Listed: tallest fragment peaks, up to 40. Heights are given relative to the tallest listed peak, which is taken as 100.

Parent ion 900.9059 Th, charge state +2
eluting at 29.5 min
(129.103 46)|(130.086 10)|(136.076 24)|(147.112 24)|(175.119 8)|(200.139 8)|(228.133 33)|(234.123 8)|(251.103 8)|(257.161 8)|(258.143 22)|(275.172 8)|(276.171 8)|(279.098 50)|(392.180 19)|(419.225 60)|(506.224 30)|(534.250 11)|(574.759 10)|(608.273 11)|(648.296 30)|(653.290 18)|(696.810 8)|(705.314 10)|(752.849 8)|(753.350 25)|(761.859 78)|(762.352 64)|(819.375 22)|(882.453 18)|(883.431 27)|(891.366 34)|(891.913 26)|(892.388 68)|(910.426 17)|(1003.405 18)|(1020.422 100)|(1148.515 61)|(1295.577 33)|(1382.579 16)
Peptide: YDLNFKEENNDGSQK
Certainty: firm, 99%
Mods: none | Elemental formula: C76H113N21O30 | Monoisotopic mass: 1799.7962 Da | Mass error: +0.6 ppm | Residues whose order the peaks leave open: E8-N9, G12-S13
Assigned peaks: 129.103 y1-H2O; 130.086 y1-NH3; 136.076 imm Y; 147.112 y1; 200.139 internal-LN-CO; 228.133 internal-LN; 251.103 a2; 257.161 y2-H2O; 258.143 y2-NH3; 275.172 y2; 276.171 internal-FK; 279.098 b2; 392.180 b3; 419.225 y4; 506.224 b4; 534.250 y5; 574.759 y10^2; 648.296 y6; 653.290 b5; 696.810 y12-NH3^2; 705.314 y12^2; 752.849 y13-H2O^2; 753.350 y13-NH3^2; 761.859 y13^2; 819.375 y14^2; 891.366 y8; 891.913 p-H2O^2; 892.388 p-NH3^2; 910.426 b7; 1003.405 y9-NH3; 1020.422 y9; 1148.515 y10; 1295.577 y11; 1382.579 b11

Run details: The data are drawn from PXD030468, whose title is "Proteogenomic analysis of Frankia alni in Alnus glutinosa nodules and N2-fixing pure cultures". Sample conditions: organism: Frankia alni; strain: ACN14a. The peptides result from digestion with trypsin. The instrument was Q Exactive HF.